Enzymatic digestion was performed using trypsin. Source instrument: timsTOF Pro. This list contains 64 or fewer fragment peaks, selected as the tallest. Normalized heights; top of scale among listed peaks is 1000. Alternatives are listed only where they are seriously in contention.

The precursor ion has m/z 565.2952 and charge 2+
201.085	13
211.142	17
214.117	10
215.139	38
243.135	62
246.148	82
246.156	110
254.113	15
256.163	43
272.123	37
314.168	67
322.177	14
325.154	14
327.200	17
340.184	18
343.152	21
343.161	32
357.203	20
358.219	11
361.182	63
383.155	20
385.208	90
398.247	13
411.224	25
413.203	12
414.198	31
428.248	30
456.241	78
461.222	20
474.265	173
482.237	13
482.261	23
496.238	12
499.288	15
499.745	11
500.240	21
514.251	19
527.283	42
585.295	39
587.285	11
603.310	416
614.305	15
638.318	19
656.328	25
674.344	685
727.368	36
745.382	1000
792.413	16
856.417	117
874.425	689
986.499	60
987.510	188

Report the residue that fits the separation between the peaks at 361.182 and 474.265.
The spacing comes out at 113.083. That corresponds to leucine or isoleucine (L/I), residue mass 113.084.

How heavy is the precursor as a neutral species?
Take the m/z, subtract 1.00728, multiply what remains by 2, and you get 1128.576 Da.

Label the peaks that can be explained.
246.156 y2 | 361.182 y3 | 474.265 y4 | 603.310 y5 | 674.344 y6 | 745.382 y7 | 874.425 y8 | 987.510 y9 | 256.163 b3 | 385.208 b4 | 456.241 b5 | 527.283 b6 | 656.328 b7 | 585.295 y5-18 | 727.368 y7-18 | 856.417 y8-18 | 638.318 b7-18 | 428.248 a5 | 499.288 a6 | 201.085 EA internal | 215.139 LE-28 internal | 243.135 LE internal | 254.113 EAA-18 internal | 272.123 EAA internal | 314.168 ALE internal

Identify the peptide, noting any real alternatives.
AALEAAELDAR (confident)